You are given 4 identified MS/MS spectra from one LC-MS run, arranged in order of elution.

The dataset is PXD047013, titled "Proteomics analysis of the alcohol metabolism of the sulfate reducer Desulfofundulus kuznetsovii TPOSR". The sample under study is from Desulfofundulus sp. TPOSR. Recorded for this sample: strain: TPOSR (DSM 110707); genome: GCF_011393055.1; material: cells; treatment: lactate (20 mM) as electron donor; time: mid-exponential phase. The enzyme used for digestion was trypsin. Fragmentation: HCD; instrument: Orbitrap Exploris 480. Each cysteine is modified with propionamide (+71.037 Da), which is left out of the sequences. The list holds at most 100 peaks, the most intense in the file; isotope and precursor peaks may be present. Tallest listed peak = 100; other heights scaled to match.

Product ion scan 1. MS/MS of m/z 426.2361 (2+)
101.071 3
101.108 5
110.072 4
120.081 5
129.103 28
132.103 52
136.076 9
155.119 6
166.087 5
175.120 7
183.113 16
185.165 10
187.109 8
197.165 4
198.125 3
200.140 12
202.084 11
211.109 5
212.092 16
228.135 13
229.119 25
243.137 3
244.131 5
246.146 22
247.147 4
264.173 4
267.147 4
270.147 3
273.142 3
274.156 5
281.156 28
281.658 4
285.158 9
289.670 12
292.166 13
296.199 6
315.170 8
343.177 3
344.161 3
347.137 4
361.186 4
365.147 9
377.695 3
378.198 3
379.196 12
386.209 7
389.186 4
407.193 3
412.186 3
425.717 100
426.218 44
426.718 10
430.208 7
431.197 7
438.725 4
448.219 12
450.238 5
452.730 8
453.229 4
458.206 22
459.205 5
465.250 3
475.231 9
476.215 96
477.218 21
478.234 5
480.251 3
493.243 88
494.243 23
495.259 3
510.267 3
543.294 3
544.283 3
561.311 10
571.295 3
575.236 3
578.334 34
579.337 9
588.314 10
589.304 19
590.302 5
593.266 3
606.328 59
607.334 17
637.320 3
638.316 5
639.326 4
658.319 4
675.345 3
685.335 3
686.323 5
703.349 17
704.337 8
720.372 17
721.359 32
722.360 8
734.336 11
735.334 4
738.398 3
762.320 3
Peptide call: KYSNINL (high, 98%)
Molecular formula: C38H62N10O12; Precursor error: +3.3 ppm; Bonds covered: 5 of 6; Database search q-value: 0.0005
Peaks accounted for: 476.22: b(4)-17; 493.24: b(4); 606.33: b(5); 132.10: y(1); 578.33: a(5); 229.12: y(2)-17; 494.24: b(4) isotope; 246.15: y(2); 477.22: b(4)-17 isotope; 589.30: b(5)-17; 607.33: b(5) isotope; 720.37: b(6); 703.35: b(6)-17; 292.17: b(2); 228.14: y(2)-18; 379.20: b(3); 202.08: internal-SN; 588.31: b(5)-18; 136.08: immonium Y; 579.34: a(5) isotope; 365.15: internal-YSN; 475.23: b(4)-18; 315.17: internal-SNI; 478.23: internal-YSNI; 274.16: b(2)-18; 101.11: a(1); 590.30: b(5)-17 isotope; 247.15: y(2) isotope; 361.19: b(3)-18; 347.14: internal-YSN-18; 264.17: a(2); 465.25: a(4)

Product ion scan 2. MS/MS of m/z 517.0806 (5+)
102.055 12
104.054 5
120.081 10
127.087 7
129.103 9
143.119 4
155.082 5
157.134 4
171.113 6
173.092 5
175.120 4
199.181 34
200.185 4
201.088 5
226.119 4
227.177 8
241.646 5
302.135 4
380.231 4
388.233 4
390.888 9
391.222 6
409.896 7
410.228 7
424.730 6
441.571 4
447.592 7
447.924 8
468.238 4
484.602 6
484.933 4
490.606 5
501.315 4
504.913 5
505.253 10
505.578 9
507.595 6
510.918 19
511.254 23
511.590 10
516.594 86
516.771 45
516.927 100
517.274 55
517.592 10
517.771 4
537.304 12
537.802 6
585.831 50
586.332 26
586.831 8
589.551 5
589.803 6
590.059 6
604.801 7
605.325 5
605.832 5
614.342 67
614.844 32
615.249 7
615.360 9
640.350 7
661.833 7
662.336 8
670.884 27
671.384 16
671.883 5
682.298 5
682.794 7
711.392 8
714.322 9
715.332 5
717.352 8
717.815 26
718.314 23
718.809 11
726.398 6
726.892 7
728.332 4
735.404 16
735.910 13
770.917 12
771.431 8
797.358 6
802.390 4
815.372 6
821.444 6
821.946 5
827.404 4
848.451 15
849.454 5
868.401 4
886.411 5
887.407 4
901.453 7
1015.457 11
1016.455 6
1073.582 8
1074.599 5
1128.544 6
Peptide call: LLDSGHFAVTAEIGPPKHASAHGIR (high, 99%)
Molecular formula: C115H181N35O33; Precursor error: +4.1 ppm; Bonds covered: 13 of 24; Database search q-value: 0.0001; From protein: Methylenetetrahydrofolate reductase (SAMN02745219_00964, A0A1M6DLP4)
Peaks accounted for: 614.34: y(12)^2; 585.83: y(11)^2; 199.18: a(2); 614.84: y(12)^2 isotope; 670.88: y(13)^2; 586.33: y(11)^2 isotope; 671.38: y(13)^2 isotope; 735.40: y(14)^2; 848.45: y(8); 735.91: y(14)^2 isotope; 770.92: y(15)^2; 537.30: y(10)^2; 102.06: immonium E; 120.08: immonium F; 390.89: y(11)^3; 711.39: y(7); 586.83: y(11)^2 2nd isotope; 227.18: b(2); 447.92: y(13)^3 isotope; 409.90: y(12)^3; 640.35: y(6); 447.59: y(13)^3; 726.89: y(14)-17^2; 127.09: internal-GP-28; 410.23: y(12)^3 isotope; 537.80: y(10)^2 isotope; 821.44: y(16)^2; 424.73: y(8)^2; 726.40: y(14)-18^2; 171.11: internal-AV; 391.22: y(11)^3 isotope; 241.65: y(4)^2; 821.95: y(16)^2 isotope; 849.45: y(8) isotope; 155.08: internal-GP; 201.09: internal-AE; 490.61: y(14)^3; 671.88: y(13)^2 2nd isotope; 173.09: internal-TA; 200.19: a(2) isotope; 302.14: internal-TAE; 175.12: y(1); 143.12: internal-AV-28; 380.23: internal-GPPK

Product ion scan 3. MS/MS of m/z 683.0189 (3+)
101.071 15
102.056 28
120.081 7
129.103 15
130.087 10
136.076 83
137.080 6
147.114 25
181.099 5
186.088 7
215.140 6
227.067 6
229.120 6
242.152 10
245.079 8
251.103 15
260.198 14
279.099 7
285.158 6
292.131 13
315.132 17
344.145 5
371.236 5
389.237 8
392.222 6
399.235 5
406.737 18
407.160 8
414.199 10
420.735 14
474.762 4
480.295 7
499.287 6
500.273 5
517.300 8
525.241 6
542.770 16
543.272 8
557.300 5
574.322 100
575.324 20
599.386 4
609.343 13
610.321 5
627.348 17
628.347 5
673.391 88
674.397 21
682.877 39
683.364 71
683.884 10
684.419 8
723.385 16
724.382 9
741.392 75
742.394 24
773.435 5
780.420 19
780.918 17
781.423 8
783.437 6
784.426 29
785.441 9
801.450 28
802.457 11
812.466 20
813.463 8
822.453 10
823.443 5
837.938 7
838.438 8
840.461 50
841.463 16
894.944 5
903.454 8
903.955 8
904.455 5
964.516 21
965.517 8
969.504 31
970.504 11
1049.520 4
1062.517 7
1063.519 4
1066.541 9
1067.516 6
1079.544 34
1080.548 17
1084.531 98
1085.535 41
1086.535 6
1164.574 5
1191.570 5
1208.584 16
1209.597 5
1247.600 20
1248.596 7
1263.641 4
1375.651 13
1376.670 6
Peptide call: AGLMDPAKVDEFCGPGLKK (fairly high, 90%)
Molecular formula: C90H147N23O27S2; Precursor error: +3.4 ppm; Bonds covered: 8 of 18; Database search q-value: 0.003; From protein: Carbon monoxide dehydrogenase (SAMN02745219_00981, A0A1M6DNC7)
Peaks accounted for: 102.06: immonium E; 147.11: y(1); 780.42: y(14)^2; 780.92: y(14)^2 isotope; 723.39: y(13)-17^2; 129.10: y(1)-18; 101.07: a(2); 242.15: b(3); 130.09: y(1)-17; 903.96: y(16)^2 isotope; 781.42: y(14)^2 2nd isotope; 838.44: y(15)^2 isotope; 903.45: y(16)^2; 120.08: immonium F; 837.94: y(15)^2; 904.46: y(16)^2 2nd isotope; 773.44: y(7); 894.94: y(16)-17^2; 1164.57: y(10); 1263.64: y(11); 599.39: y(6)

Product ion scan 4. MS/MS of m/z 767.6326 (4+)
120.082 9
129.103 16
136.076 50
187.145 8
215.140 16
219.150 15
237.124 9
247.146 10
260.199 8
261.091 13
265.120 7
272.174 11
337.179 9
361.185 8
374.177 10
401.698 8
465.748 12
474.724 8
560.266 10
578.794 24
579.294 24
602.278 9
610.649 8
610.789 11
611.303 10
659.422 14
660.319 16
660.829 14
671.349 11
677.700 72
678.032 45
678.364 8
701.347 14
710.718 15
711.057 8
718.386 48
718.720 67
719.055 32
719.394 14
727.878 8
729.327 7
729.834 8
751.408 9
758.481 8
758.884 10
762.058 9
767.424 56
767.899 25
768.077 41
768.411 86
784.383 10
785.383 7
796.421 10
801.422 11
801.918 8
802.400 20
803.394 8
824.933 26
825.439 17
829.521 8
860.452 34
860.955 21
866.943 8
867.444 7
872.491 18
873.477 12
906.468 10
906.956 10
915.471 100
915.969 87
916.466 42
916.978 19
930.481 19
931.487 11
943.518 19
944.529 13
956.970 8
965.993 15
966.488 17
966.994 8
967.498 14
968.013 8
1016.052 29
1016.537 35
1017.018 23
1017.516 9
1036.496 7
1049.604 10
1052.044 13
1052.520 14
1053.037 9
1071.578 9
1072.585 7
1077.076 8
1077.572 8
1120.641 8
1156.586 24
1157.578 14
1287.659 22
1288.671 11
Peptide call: ACKGNGVTYATTPMGADHTAGYAVTANILK (high, 99%)
Molecular formula: C132H211N37O43S2; Precursor error: +3.6 ppm; Bonds covered: 15 of 29; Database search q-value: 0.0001
Peaks accounted for: 915.47: y(18)^2; 915.97: y(18)^2 isotope; 136.08: immonium Y; 916.47: y(18)^2 2nd isotope; 802.40: b(8); 966.49: y(19)^2 isotope; 129.10: y(1)-18; 965.99: y(19)^2; 701.35: b(7); 967.50: y(19)^2 3rd isotope; 1052.04: y(21)^2; 801.42: y(16)^2; 610.79: b(12)-18^2; 1049.60: y(10); 784.38: b(8)-18; 906.96: y(18)-17^2; 906.47: y(18)-18^2; 560.27: b(11)-18^2; 602.28: b(6); 866.94: y(17)^2; 401.70: b(8)^2; 1120.64: y(11); 758.48: y(7); 260.20: y(2); 610.65: y(18)^3; 187.15: y(3)^2; 801.92: y(16)^2 isotope; 474.72: b(9)-17^2; 966.99: y(19)^2 2nd isotope; 829.52: y(8); 867.44: y(17)^2 isotope; 785.38: b(8)-18 isotope; 1036.50: b(10)